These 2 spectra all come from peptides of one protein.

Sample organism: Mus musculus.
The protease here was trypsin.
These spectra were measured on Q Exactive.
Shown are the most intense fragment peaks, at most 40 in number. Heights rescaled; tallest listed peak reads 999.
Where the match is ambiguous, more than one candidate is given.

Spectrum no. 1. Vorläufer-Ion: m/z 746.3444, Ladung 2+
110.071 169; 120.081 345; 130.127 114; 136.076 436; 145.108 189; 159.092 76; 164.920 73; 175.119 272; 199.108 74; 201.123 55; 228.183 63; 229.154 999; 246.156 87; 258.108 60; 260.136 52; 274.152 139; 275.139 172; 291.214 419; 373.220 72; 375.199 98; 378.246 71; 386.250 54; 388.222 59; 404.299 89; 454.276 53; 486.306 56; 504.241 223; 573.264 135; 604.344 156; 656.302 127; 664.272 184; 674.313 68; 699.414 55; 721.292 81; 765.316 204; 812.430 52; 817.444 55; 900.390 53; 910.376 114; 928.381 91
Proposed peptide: (itraq4)-ETEC(cam)TYFSTPL
Posterior probability: 99%
Annotation:
120.081 imm(F)
136.076 imm(Y)
145.108 cleaved tag
199.108 internal-TP
229.154 y(2)
246.156 a(1)
274.152 b(1)
375.199 b(2)
504.241 b(3)
664.272 b(4)
765.316 b(5)
900.390 a(6)
910.376 b(6)-H2O
928.381 b(6)

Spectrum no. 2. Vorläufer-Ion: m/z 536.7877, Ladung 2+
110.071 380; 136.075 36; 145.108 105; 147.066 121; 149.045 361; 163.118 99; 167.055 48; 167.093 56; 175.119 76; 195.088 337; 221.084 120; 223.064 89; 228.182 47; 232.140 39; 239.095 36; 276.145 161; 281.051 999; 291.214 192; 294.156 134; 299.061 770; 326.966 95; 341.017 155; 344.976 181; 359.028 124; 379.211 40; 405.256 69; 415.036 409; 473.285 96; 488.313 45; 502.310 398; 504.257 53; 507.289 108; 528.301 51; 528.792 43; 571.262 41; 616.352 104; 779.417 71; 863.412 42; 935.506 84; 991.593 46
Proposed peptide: HGVYNPNK(itraq4)
Posterior probability: 99%
Annotation:
110.071 imm(H)
136.075 imm(Y)
145.108 cleaved tag
167.093 a(2)
195.088 b(2)
276.145 b(3)-H2O
291.214 y(1)
294.156 b(3)
405.256 y(2)
502.310 y(3)
571.262 b(5)
616.352 y(4)
779.417 y(5)
935.506 y(7)

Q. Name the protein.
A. Malate dehydrogenase, mitochondrial (Mdh2, P08249).

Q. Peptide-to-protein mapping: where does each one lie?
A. HGVYNPNK (158-165), ETECTYFSTPL (282-292).

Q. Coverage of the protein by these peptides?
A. They cover 6% of the protein, 19 of its 338 residues.